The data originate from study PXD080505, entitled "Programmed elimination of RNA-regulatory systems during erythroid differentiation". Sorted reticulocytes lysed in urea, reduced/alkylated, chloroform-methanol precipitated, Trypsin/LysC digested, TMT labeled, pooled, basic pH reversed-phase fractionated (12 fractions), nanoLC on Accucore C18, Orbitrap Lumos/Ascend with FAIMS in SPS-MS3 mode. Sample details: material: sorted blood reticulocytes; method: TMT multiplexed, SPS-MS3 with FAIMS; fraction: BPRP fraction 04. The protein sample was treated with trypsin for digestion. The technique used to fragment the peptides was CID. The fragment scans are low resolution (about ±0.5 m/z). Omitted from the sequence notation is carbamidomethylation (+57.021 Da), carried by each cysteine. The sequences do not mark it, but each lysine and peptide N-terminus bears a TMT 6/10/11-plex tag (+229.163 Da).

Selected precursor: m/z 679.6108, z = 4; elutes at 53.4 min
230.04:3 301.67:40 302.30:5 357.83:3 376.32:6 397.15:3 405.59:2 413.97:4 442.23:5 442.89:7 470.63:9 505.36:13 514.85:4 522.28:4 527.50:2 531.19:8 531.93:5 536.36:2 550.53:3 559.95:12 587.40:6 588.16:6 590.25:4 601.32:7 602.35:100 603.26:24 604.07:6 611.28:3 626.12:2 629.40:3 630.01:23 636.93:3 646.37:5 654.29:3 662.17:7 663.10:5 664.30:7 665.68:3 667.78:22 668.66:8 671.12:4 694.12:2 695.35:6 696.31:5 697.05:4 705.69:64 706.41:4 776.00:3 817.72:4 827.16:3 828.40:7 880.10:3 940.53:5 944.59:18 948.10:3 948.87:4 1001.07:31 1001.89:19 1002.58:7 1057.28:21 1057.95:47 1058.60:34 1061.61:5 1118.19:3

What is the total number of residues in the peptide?
Residues: 18.

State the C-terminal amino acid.
Lysine, symbol K.

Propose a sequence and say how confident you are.
DDDDEEIGGPKEELIPEK
Probability: 0.99

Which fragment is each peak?
301.67 y3^2 | 376.32 y1 | 442.23 b2-H2O | 505.36 y2 | 559.95 b8^2 | 602.35 y3 | 603.26 y3 isotope | 880.10 b12^2 | 944.59 b13^2 | 1001.07 b14^2 | 1057.95 b15^2

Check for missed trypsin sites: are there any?
1, C-terminal to K11.